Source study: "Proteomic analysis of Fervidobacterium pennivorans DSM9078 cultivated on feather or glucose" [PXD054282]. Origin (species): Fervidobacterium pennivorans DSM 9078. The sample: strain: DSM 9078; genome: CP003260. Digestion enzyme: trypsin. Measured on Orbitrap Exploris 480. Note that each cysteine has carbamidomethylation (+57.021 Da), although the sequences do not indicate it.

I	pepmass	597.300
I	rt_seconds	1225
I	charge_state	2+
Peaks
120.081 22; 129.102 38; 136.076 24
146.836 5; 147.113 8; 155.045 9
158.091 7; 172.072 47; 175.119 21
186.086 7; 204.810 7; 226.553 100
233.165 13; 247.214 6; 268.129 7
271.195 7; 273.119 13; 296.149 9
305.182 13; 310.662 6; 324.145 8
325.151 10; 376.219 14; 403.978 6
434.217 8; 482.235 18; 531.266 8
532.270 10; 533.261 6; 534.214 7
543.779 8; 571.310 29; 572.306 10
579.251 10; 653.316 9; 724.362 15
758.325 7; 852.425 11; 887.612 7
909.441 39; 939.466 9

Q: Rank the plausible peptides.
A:
* GNIGQANYAASK (confident, 99%)

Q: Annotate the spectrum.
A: [(129.10, "y1-H2O+"), (136.08, "Y immonium"), (147.11, "y1+"), (155.05, "b2-NH3+"), (172.07, "b2+"), (268.13, "b3-NH3+"), (305.18, "y3+"), (325.15, "b4-NH3+"), (376.22, "y4+"), (724.36, "y7+"), (852.43, "y8+"), (909.44, "y9+")]

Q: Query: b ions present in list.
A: b2.

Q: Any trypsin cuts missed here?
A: Missed cleavages: none.